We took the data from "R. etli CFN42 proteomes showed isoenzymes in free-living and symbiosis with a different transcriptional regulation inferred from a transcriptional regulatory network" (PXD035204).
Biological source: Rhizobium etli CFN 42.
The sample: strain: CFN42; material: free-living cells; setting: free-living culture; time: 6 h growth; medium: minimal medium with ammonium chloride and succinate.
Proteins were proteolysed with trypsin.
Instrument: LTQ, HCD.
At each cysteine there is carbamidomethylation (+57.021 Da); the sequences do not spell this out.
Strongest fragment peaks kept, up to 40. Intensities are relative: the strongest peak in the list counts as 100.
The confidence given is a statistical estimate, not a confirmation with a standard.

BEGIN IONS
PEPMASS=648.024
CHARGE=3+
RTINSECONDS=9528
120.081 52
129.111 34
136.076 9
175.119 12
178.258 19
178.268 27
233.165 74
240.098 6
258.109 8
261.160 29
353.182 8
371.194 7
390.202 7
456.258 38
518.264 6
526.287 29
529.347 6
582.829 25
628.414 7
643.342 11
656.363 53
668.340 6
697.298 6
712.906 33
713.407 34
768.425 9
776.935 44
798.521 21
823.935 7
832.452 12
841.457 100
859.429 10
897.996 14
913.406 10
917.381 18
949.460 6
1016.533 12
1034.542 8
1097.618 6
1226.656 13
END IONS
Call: FLEQLFIGGLRPDSPRP
P(correct): 99%
Other candidates: none close
Modified residues: none | Bonds covered: 9 of 16 | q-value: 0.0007 | Species: Rhizobium etli | Residues the ladder does not order: G8-R11, P12-D13, S14-P17
Fragment annotation: 841.457 -> y15²⁺, 233.165 -> a2, 656.363 -> y12²⁺, 120.081 -> Imm-F, 776.935 -> y14²⁺, 456.258 -> y4, 713.407 -> y13²⁺ 13C, 712.906 -> y13²⁺, 261.160 -> b2, 526.287 -> y10²⁺, 582.829 -> y11²⁺, 897.996 -> y16²⁺, 832.452 -> y15-H2O²⁺, 768.425 -> y14-NH3²⁺, 1034.542 -> y10-NH3, 353.182 -> int. LEQ-H2O, 258.109 -> int. EQ, 390.202 -> b3, 371.194 -> int. LEQ, 518.264 -> b4, 240.098 -> int. EQ-H2O, 668.340 -> y6